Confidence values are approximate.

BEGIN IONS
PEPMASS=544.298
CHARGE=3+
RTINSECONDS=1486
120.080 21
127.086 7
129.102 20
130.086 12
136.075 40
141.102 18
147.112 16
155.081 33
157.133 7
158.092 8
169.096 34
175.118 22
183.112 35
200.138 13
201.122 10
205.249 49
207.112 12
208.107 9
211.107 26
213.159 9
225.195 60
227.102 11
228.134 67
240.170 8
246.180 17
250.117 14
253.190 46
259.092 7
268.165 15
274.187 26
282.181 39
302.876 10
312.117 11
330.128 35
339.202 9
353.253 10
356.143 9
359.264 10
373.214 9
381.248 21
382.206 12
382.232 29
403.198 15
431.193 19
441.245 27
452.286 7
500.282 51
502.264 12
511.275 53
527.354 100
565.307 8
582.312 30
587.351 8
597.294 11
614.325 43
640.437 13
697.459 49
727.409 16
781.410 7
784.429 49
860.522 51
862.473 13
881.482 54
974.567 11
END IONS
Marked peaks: {"a2": 225.20, "y8": 881.48, "b4": 511.28, "y4": 500.28, "y7": 784.43, "b2": 253.19, "y5": 614.33, "int(EEA)": 330.13, "b5": 582.31, "b3": 382.23, "y8 2+": 441.25, "y2": 274.19, "y1": 175.12, "y6": 727.41, "int(PGI)": 268.17, "int(PGIN)": 382.21, "y5-NH3": 597.29, "int(EEA-H2O)": 312.12, "int(APGI)": 339.20, "y1-NH3": 158.09}
Peptide call: [Delta:H(2)C(2)]-IIEEAPAPGINPEVR - probable, 90%
Modified residues: an acetaldehyde adduct on the N-terminus
Calculated mass: 1629.8726 Da
Matched intensity: 40%
Bond coverage: 11 of 14
Measured neutral mass: 1629.872 Da
Stretches of unproven order: I1-I2, P6-A7, P12-E13

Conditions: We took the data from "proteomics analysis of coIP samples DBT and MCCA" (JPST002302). Source organism: Mus musculus. Sample details: treatment: anti-MCCA antibody pull-down. The proteins were cleaved with trypsin. Precursors were fragmented using HCD; instrument: Q Exactive.